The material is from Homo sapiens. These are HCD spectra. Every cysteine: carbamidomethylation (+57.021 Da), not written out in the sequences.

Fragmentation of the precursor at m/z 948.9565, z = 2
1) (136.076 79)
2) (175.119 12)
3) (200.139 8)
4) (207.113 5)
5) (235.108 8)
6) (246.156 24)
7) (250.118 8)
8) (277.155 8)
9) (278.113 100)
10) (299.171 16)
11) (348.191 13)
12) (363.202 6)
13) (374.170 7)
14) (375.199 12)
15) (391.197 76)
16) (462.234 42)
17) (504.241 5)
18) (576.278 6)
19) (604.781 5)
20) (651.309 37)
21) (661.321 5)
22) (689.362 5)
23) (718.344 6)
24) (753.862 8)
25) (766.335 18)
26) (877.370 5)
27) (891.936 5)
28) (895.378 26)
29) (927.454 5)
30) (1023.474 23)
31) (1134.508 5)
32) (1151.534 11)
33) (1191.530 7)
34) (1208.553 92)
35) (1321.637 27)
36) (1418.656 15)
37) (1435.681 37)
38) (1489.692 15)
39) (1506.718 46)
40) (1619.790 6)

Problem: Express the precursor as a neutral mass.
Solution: That works out to 1895.898 Da: (m/z − 1.00728) × 2.

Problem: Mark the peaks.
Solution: {"Y immonium": 136.076, "y1": 175.119, "y2": 246.156, "a2": 250.118, "YL internal": 277.155, "b2": 278.113, "LAN internal": 299.171, "YLA internal": 348.191, "a3": 363.202, "y3": 375.199, "b3": 391.197, "b4": 462.234, "y4": 504.241, "b5": 576.278, "y10 2+": 604.781, "y5": 651.309, "y11 2+": 661.321, "b6": 689.362, "y12 2+": 718.344, "y13 2+": 753.862, "y6": 766.335, "y7-H2O": 877.370, "y15 2+": 891.936, "y7": 895.378, "y8": 1023.474, "y9-NH3": 1134.508, "y9": 1151.534, "y10-NH3": 1191.530, "y10": 1208.553, "y11": 1321.637, "y12-NH3": 1418.656, "y12": 1435.681, "y13-NH3": 1489.692, "y13": 1506.718, "y14": 1619.790}

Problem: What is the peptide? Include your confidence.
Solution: [+43.0058]-AYLANIGQKEDFEEAR - 0.99

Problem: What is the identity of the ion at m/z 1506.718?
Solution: m/z 1506.718 is identified as y13, representing the last 13 residues (ANIGQKEDFEEAR), charge 1+.

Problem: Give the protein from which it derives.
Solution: Argininosuccinate synthase (ASS1, P00966), residues 33 to 48.

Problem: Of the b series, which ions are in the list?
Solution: b2, b3, b4, b5 and b6.